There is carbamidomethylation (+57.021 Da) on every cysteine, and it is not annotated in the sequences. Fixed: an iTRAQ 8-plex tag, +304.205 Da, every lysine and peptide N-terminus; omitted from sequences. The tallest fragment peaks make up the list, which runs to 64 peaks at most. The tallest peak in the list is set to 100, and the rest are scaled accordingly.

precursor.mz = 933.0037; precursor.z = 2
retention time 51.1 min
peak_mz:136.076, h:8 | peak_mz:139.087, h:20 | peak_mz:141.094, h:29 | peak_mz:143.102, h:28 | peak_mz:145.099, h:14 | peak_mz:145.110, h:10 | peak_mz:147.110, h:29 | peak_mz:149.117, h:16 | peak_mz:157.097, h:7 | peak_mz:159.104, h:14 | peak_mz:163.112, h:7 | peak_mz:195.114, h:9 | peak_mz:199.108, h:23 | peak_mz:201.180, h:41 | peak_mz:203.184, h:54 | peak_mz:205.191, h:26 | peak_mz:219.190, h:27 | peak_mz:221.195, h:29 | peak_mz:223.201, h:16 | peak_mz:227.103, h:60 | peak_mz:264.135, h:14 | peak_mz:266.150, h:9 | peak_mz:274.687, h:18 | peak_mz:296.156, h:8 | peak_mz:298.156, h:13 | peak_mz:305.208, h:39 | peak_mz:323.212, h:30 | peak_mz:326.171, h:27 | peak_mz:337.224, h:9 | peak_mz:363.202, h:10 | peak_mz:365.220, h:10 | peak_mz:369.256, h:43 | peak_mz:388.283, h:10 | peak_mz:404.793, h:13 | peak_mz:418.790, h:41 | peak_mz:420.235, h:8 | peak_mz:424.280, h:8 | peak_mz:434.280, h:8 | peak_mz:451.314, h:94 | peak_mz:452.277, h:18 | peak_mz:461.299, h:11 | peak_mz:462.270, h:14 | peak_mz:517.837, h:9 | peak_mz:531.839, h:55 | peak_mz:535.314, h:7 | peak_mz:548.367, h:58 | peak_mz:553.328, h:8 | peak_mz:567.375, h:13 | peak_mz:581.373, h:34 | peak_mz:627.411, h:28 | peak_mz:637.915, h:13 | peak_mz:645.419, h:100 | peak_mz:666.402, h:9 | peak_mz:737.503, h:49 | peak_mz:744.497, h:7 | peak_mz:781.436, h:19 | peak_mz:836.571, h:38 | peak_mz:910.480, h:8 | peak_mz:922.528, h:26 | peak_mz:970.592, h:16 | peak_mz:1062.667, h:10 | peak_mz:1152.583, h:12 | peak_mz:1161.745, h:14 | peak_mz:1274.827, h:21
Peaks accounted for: 451.314 = y1 +K; 452.277 = b1 +F; 553.328 = b2 +T; 666.402 = b3 +L; 781.436 = b4 +D; 910.480 = b5 +E; 1152.583 = b7 +QN; 535.314 = b2-H2O; 424.280 = a1; 136.076 = immonium Y
ID: FTLDEQNYVK (prob. 90%)
Modifications: only the fixed ones; Precursor mass error: -14.1 ppm; Backbone bonds with an ion: 7 of 9; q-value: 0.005; Measured neutral mass: 1863.993 Da; Order not shown by the fragments: Q6-N7, Y8-V9

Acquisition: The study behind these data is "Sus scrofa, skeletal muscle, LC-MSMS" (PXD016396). Organism: Sus scrofa domesticus. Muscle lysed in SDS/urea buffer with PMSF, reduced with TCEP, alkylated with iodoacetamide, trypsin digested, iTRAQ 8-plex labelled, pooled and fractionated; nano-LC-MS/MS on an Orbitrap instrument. Sample details: run type: fraction series; strain: Duroc x Landrace x Large White crossbred; material: longissimus dorsi skeletal muscle; multiplexed diets: control (1.31% lysine), lysine deficiency (0.83% lysine), lysine rescue, pooled reference; fraction: 12. Protein digestion was performed with trypsin. The fragmentation method was HCD, and the measurements were made on Orbitrap Fusion.